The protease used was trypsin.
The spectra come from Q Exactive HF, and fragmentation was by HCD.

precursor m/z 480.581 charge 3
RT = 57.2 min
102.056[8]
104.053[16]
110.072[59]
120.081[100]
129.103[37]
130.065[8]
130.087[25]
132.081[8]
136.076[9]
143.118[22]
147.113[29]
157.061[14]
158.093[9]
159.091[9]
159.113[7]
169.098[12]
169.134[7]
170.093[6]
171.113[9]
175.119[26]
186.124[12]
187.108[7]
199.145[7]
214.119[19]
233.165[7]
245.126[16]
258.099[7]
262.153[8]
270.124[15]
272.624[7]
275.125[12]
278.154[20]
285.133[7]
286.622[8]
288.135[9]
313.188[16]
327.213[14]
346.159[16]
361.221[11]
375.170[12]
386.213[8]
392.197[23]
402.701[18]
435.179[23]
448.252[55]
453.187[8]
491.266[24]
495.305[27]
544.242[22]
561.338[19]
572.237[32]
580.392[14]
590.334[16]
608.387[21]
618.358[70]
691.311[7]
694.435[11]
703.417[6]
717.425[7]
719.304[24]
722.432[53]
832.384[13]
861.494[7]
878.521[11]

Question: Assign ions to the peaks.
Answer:
- a1+, 102.056
- immonium M, 104.053
- immonium H, 110.072
- immonium F, 120.081
- y1-H2O+, 129.103
- y1-NH3+, 130.087
- y1+, 147.113
- immonium W, 159.091
- y2+, 278.154
- b4-H2O++, 286.622
- a2+, 288.135
- int. VVN, 313.188
- y3-NH3+, 375.170
- y3+, 392.197
- b3-H2O+, 435.179
- b3+, 453.187
- y4+, 491.266
- b4-H2O+, 572.237
- y5+, 590.334
- y6+, 703.417
- b5-H2O+, 719.304
- b6-H2O+, 832.384

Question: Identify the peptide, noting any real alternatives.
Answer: EWHHFLVVNMK
Probability: 0.99
Also possible: none close

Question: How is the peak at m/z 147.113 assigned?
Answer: m/z 147.113 corresponds to y1+, i.e. the last residue (K), charge 1+.

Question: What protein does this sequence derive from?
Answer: Phosphatidylethanolamine-binding protein 1 (PEBP1, A0ABI7Z938), residues 126 to 136.

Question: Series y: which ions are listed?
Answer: y1, y2, y3, y4, y5 and y6.